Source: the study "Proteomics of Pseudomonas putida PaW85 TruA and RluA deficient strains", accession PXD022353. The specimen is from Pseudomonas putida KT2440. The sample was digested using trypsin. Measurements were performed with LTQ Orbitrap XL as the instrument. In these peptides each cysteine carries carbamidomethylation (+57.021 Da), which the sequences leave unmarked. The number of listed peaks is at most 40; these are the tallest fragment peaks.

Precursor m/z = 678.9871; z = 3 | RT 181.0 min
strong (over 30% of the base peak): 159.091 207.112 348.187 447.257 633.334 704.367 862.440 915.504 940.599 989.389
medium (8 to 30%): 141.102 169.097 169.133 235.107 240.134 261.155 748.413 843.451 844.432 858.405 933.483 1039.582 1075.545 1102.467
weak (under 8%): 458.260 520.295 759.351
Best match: AYNWAHMDIAGTAWVSGGK (99%)
Modified residues: none; Elemental formula: C92H131N25O26S; Calculated monoisotopic mass: 2033.9418 Da; Precursor mass error: -1.1 ppm; Share of listed intensity explained: 69%; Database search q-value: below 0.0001; Protein's organism: Pseudomonas putida; Order taken from the database: A1-Y2, N3-D8, G11-T12, G17-K19
Peaks accounted for: 207.112 is a2 | 348.187 is y4 | 862.440 is y9 | 633.334 is y6 | 989.389 is b8 | 447.257 is y5 | 704.367 is y7 | 159.091 is imm W | 235.107 is b2 | 933.483 is y10 | 1102.467 is b9 | 844.432 is y9-H2O | 261.155 is y3